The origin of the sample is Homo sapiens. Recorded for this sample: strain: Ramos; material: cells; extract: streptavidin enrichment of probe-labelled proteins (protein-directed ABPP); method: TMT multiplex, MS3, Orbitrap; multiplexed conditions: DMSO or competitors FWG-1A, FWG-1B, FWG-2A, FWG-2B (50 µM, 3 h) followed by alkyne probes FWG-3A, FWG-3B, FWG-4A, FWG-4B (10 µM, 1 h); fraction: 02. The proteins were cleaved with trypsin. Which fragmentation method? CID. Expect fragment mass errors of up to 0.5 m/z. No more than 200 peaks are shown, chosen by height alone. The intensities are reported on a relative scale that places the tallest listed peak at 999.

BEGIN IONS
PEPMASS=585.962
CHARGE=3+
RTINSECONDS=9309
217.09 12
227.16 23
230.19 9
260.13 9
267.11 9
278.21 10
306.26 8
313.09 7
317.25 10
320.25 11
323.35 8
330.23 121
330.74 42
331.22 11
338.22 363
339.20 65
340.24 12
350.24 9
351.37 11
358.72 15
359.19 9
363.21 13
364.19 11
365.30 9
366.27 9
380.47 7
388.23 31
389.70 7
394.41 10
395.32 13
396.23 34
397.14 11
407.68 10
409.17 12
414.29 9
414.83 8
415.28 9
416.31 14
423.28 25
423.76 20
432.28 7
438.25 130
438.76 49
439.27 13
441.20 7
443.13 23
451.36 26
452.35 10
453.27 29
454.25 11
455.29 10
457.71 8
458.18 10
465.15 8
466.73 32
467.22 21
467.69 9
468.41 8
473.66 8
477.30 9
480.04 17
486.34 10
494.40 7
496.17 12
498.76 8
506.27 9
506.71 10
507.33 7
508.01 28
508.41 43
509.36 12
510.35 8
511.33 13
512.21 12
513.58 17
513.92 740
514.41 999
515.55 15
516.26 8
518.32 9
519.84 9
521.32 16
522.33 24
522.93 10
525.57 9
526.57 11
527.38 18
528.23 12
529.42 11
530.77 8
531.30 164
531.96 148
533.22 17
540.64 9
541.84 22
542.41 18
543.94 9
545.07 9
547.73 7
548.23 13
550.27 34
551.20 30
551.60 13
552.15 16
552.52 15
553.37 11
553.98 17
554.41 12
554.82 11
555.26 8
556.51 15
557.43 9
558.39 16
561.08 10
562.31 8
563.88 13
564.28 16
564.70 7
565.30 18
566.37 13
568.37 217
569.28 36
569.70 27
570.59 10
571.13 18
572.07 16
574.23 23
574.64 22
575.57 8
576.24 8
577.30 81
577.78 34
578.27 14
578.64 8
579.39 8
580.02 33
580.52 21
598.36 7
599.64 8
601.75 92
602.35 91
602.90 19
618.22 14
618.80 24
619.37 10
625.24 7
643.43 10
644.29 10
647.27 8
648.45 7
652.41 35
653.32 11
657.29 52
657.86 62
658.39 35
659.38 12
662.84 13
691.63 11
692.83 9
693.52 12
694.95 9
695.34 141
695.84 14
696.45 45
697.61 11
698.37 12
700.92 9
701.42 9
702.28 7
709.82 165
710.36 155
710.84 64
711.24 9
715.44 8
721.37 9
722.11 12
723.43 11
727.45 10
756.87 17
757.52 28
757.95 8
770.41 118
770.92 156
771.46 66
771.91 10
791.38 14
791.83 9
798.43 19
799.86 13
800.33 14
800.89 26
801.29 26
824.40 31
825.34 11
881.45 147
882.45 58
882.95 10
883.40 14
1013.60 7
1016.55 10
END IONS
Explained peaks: 338.22 -> y2 | 438.25 -> b5(2+) | 443.13 -> b4 | 453.27 -> y3 | 454.25 -> y3 isotope | 514.41 -> y10(3+) | 531.30 -> b7(2+) | 652.41 -> b9(2+) | 657.29 -> y8(2+) | 695.34 -> y5 | 709.82 -> b10(2+) | 770.41 -> y10(2+) | 824.40 -> y6 | 825.34 -> y6 isotope | 881.45 -> y7 | 882.45 -> y7 isotope
Interpretation: TDPEK(+304.21)GEIEDYR (near certain)
Modified residues: a TMTpro tag on K5
Matched intensity: 36%
Cleavages seen: 7 of 11
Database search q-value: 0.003
From protein: Polyribonucleotide nucleotidyltransferase 1, mitochondrial (PNPT1, Q8TCS8)
Protein's organism: Homo sapiens
Precursor neutral mass: 1754.864 Da
Order not shown by the fragments: T1-D2, P3-E4, I8-E9, Y11-R12